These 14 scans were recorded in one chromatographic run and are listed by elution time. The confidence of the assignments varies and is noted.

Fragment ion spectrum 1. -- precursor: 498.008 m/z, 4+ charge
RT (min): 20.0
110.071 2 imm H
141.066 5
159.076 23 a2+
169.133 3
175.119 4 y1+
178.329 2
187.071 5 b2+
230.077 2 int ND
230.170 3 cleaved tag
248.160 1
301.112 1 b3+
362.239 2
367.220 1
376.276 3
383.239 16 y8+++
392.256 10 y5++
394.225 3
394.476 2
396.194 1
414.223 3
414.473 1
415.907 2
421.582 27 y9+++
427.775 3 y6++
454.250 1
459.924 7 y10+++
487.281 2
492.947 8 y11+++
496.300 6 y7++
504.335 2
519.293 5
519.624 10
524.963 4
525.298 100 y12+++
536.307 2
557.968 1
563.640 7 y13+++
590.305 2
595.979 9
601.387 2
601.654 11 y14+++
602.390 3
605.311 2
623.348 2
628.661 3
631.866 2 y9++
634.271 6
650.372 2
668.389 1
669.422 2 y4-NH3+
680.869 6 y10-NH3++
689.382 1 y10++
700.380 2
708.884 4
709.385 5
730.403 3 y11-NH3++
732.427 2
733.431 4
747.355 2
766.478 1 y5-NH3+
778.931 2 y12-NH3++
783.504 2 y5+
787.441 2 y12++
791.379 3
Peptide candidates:
1. DANDPVDDRHAPPGK[+229.1629]R (99%)
Species: Homo sapiens
Precursor neutral mass: 1988.003 Da

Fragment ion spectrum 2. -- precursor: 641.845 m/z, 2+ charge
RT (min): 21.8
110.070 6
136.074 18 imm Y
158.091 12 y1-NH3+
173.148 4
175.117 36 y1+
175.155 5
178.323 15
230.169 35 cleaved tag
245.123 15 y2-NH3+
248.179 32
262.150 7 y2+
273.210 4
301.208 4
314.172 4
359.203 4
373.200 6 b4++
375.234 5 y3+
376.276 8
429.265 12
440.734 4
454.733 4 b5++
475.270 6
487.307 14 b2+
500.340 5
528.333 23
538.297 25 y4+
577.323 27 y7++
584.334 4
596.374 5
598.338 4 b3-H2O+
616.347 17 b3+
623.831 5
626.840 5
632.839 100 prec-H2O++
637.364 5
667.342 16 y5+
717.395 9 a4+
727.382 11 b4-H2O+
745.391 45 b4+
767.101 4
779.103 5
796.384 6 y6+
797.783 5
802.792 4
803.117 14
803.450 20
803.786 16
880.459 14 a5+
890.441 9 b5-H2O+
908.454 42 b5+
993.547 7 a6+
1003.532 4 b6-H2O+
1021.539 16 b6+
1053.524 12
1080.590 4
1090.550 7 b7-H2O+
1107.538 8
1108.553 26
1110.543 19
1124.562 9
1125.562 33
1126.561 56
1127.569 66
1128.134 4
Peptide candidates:
1. EK[+229.1629]EEYISR (99%)
Species: Homo sapiens
Precursor neutral mass: 1281.675 Da

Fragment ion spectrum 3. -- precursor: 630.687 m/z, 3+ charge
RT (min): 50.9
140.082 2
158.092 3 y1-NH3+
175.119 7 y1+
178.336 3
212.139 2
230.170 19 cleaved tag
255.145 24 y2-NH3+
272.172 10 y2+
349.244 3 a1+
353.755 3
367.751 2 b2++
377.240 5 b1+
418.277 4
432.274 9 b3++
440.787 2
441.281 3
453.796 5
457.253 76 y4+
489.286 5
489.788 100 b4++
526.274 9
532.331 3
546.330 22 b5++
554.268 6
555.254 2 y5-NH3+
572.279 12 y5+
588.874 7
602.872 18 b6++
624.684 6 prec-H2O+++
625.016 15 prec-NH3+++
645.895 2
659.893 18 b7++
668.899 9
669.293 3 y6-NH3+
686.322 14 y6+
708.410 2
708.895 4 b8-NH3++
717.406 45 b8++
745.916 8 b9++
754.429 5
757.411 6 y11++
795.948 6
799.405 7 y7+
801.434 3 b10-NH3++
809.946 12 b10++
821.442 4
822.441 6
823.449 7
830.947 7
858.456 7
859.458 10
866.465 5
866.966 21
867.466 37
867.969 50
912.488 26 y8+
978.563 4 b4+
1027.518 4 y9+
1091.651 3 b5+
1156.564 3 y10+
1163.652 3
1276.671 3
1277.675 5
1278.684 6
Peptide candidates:
1. [+229.1629]-FK[+229.1629]EDLLNN[+0.9840]GQPR (99%)
Species: Homo sapiens
Precursor neutral mass: 1889.039 Da

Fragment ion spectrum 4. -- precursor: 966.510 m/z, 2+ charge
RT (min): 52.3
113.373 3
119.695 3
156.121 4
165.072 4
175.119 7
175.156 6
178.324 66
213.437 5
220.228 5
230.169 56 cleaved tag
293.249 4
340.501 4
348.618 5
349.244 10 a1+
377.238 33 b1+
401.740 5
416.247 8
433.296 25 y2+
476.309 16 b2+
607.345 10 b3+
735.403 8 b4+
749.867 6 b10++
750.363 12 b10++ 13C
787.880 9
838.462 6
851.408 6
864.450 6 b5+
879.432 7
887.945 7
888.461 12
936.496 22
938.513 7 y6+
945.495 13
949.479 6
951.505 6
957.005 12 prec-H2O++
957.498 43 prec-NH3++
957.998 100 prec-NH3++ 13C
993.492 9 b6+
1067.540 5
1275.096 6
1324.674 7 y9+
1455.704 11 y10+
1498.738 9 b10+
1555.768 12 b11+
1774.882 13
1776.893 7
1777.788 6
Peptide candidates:
1. [+229.1629]-FVMQEEFSRDGK[+229.1629] selected as M+1 (99%)
Species: Homo sapiens
Precursor neutral mass: 1931.005 Da (M+1 peak)

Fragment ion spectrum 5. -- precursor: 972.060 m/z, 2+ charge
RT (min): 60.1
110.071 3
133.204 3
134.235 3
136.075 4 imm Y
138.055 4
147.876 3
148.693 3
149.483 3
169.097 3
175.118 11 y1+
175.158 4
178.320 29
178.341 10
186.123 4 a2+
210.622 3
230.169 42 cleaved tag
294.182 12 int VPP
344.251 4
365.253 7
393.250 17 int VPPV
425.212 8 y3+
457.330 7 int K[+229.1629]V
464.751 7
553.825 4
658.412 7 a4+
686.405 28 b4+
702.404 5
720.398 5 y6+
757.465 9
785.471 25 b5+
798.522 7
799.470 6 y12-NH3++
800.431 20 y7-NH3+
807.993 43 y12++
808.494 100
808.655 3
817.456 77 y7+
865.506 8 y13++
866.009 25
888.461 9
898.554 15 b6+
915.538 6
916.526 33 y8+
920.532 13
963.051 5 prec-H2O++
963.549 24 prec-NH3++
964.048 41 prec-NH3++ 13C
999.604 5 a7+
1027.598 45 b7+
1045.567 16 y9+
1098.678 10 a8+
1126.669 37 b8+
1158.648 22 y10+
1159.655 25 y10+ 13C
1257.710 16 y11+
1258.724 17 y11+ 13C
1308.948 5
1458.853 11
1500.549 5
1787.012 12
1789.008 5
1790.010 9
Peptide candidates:
1. NVDK[+229.1629]VLEVPPVVYSR (99%)
Species: Homo sapiens
Precursor neutral mass: 1942.105 Da

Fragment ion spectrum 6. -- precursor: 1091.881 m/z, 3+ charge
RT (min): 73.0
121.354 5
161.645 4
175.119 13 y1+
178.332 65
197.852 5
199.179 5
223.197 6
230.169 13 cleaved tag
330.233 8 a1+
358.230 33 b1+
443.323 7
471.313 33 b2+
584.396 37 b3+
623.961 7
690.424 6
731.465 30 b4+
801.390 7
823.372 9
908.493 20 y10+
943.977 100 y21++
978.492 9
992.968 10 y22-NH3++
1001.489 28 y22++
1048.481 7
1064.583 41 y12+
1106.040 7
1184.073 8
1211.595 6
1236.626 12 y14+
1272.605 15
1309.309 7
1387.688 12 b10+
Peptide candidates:
1. [+229.1629]-QLLFPAEEDN[+0.9840]GAGPPRDGDGVPGGGPLSPAR (90%)
Species: Homo sapiens
Precursor neutral mass: 3272.621 Da

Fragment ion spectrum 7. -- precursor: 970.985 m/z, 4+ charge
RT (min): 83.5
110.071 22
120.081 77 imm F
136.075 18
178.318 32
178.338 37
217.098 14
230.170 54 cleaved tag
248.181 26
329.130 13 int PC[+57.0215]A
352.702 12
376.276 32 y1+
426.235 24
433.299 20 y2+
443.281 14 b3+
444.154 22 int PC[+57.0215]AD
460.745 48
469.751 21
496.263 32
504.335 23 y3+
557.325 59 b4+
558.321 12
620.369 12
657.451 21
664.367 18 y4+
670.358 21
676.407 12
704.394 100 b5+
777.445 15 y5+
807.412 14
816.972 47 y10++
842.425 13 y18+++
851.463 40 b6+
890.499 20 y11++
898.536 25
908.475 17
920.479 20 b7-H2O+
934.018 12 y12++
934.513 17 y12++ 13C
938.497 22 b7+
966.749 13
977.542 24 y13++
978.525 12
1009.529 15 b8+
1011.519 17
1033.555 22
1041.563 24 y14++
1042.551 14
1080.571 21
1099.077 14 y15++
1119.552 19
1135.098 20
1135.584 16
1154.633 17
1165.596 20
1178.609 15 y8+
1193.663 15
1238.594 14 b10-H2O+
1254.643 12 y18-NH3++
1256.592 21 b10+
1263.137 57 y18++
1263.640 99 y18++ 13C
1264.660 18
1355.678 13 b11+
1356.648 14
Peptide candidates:
1. [+229.1629]-AAANFFSASC[+57.0215]VPC[+57.0215]ADQSSFPK[+229.1629]LC[+57.0215]QLC[+57.0215]AGK[+229.1629] selected as M+1 (99%)
Species: Bos taurus
Precursor neutral mass: 3879.911 Da (M+1 peak)

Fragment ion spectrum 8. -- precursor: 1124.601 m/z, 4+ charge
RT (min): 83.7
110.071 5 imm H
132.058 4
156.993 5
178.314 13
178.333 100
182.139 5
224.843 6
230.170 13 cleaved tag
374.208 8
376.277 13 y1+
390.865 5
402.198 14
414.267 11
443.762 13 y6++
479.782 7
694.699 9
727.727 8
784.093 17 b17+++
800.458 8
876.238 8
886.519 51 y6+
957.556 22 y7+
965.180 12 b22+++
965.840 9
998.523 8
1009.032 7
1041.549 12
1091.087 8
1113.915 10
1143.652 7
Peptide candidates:
1. [+229.1629]-GQQLVM[+15.9949]MPNK[+229.1629]HNVEVLGILSDDVETDTVAPGENLK[+229.1629] selected as M+1 (35%)
2. [+229.1629]-GQQLVMM[+15.9949]PNK[+229.1629]HNVEVLGILSDDVETDTVAPGENLK[+229.1629] selected as M+1 (20%)
3. another sequence or form (45%)
The peaks do not settle the modification site.
Precursor neutral mass: 4494.375 Da (M+1 peak)

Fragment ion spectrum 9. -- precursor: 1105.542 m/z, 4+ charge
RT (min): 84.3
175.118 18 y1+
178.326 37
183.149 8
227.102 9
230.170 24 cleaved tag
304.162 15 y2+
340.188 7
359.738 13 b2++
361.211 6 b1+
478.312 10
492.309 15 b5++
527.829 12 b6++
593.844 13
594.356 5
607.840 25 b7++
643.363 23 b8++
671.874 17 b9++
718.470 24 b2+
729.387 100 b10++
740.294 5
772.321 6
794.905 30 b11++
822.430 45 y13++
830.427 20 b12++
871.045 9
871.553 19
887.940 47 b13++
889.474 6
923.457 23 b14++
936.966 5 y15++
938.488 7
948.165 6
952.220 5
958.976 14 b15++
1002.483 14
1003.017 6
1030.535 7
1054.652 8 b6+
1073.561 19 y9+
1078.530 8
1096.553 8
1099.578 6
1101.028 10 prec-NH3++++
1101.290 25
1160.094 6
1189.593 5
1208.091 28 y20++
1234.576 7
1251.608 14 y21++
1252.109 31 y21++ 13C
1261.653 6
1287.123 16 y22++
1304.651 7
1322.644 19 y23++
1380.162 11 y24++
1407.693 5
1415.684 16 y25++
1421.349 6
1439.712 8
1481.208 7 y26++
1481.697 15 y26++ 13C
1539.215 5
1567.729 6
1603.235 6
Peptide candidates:
1. [+229.1629]-MK[+229.1629]PPAAC[+57.0215]AGDMADAASPC[+57.0215]SVVNDLRWDLSAQQIEER selected as M+1 (99%)
Species: Homo sapiens
Precursor neutral mass: 4418.139 Da (M+1 peak)

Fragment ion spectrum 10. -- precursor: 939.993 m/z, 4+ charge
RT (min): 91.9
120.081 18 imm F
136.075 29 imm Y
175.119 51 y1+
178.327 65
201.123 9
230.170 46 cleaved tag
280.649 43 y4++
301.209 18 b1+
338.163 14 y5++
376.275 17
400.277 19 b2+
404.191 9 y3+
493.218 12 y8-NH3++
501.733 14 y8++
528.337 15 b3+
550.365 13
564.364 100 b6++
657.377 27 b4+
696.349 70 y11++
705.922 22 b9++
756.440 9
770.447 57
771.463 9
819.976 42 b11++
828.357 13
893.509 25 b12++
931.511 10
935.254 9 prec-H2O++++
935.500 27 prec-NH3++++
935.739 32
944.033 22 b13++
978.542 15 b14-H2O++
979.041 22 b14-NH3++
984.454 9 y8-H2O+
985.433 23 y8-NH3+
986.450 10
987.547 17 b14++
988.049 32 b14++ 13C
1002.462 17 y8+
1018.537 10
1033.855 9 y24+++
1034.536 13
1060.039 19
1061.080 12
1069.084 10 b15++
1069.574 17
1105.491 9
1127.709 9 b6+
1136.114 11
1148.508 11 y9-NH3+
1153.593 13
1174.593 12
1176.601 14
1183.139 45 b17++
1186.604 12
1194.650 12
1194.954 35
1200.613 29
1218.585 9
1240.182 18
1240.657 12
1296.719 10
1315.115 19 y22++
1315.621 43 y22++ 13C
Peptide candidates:
1. [+229.1629]-AVQEIK[+229.1629]PGEEVFTSYIDLLYPTEDRNDR selected as M+1 (99%)
Species: Homo sapiens
Precursor neutral mass: 3755.943 Da (M+1 peak)

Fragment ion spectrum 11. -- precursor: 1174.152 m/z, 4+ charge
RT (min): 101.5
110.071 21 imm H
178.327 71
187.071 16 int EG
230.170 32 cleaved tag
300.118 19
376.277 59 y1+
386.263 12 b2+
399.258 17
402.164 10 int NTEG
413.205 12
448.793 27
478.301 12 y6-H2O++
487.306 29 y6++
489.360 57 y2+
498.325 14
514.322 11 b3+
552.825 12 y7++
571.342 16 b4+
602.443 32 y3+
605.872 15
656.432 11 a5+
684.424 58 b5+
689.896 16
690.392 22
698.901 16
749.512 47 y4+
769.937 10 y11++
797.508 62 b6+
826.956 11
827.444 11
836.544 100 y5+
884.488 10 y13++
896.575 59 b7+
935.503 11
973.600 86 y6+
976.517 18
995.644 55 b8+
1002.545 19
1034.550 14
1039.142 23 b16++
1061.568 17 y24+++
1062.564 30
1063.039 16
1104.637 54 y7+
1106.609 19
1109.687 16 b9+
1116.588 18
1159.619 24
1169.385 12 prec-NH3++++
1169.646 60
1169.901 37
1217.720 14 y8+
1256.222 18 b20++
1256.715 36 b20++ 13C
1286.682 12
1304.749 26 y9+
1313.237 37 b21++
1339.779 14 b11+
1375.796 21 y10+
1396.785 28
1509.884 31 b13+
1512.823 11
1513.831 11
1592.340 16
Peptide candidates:
1. [+229.1629]-GVQGIIVVNTEGIPIK[+229.1629]STMDNPTTTQYASLMHSFILK[+229.1629] selected as M+2 (95%)
Species: Homo sapiens
Precursor neutral mass: 4692.579 Da (M+2 peak)

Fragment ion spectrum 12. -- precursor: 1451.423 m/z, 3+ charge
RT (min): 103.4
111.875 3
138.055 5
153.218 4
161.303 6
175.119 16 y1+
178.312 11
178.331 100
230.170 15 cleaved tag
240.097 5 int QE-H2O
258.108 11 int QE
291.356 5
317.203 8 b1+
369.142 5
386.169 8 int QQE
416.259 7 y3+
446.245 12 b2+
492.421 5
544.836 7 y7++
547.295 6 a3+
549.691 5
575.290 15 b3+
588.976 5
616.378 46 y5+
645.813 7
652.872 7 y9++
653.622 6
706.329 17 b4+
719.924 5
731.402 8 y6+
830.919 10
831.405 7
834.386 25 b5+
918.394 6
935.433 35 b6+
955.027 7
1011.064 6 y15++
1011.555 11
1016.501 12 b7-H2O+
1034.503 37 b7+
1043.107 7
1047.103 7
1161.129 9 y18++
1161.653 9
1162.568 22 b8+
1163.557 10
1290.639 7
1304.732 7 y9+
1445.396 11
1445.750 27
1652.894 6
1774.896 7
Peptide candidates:
1. [+229.1629]-SEEMQTVQQEQLLQETQALQQSFLSEK[+229.1629]DSLLQR selected as M+1 (99%)
Species: Homo sapiens
Precursor neutral mass: 4351.247 Da (M+1 peak)

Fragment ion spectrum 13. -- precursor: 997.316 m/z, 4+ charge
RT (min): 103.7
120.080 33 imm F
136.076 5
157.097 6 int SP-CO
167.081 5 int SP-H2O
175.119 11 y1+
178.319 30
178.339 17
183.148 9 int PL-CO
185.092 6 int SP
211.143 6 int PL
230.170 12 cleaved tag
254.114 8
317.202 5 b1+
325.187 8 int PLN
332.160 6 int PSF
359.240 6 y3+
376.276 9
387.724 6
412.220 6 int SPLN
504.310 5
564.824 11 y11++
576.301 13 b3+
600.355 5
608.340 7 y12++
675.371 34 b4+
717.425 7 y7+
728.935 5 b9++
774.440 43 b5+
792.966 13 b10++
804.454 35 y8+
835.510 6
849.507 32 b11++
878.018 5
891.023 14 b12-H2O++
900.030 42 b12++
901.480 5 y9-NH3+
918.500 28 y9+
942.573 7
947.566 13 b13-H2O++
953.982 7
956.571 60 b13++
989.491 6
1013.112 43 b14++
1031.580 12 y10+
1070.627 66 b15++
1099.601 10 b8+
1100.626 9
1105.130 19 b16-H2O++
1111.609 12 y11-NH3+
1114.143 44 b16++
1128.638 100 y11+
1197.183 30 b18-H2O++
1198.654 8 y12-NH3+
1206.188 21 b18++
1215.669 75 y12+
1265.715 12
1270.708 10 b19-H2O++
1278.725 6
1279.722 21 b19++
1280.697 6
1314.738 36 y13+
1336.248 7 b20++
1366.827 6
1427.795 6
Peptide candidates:
1. [+229.1629]-SMQVVPLDK[+229.1629]QITIIDSPSFIVSPLNSSSALALR selected as M+1 (99%)
Species: Homo sapiens
Precursor neutral mass: 3985.235 Da (M+1 peak)

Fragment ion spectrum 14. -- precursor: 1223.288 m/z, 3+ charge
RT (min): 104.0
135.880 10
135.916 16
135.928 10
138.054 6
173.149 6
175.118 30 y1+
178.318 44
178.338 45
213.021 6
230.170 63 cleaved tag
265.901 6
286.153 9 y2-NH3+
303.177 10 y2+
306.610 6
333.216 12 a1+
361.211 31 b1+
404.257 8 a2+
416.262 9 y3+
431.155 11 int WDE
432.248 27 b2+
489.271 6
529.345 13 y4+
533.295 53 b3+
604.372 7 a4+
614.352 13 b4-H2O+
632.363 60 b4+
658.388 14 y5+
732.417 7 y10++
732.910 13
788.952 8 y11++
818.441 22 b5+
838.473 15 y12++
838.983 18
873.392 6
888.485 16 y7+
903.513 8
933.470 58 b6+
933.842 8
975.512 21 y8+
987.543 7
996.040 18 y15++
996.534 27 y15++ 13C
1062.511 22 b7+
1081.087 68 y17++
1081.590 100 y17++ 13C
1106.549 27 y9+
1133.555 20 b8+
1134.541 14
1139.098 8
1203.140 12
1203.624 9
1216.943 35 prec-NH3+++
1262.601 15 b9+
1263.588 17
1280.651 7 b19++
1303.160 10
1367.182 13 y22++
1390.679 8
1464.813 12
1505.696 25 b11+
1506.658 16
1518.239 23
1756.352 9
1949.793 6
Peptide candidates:
1. [+229.1629]-MATVWDEAEQDGIGEEVLK[+229.1629]MSTEEIIQR selected as M+2 (98%)
Species: Homo sapiens
Precursor neutral mass: 3666.842 Da (M+2 peak)

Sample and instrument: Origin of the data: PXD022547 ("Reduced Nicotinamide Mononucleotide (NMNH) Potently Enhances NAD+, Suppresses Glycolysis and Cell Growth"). Taxon: Homo sapiens. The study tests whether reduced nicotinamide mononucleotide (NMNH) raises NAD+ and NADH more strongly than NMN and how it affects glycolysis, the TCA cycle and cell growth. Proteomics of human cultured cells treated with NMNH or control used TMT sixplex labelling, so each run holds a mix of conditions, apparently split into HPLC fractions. Recorded for this sample: material: cultured cells. The proteins had been digested by trypsin. Spectra were recorded on Orbitrap Fusion Lumos using HCD fragmentation.